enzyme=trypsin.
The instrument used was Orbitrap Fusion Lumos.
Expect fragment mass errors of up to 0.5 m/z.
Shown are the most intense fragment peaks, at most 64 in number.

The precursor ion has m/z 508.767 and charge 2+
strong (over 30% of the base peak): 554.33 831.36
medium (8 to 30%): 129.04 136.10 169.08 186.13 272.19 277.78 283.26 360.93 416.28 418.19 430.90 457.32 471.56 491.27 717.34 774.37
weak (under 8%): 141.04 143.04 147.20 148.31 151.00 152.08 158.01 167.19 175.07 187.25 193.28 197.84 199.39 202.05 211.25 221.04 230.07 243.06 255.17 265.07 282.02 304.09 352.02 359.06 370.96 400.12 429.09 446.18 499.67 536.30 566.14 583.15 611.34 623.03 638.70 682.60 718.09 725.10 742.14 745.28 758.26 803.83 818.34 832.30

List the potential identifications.
GQGGYPGKPR
Certainty: confident

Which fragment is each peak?
554.33 (y5), 831.36 (y8), 277.78 (y5++), 186.13 (b2), 457.32 (y4), 169.08 (b2-NH3), 774.37 (y7), 136.10 (imm. Y), 416.28 (y8++), 272.19 (y2), 717.34 (y6), 400.12 (y3), 446.18 (b5-NH3), 499.67 (p-H2O++), 243.06 (b3), 255.17 (y2-NH3), 536.30 (y5-H2O), 282.02 (b4-H2O), 832.30 (y8 isotope), 175.07 (y1), 745.28 (b8)

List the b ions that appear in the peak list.
b2, b3 and b8.

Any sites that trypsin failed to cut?
No, none.

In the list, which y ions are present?
y1, y2, y3, y4, y5, y6, y7 and y8.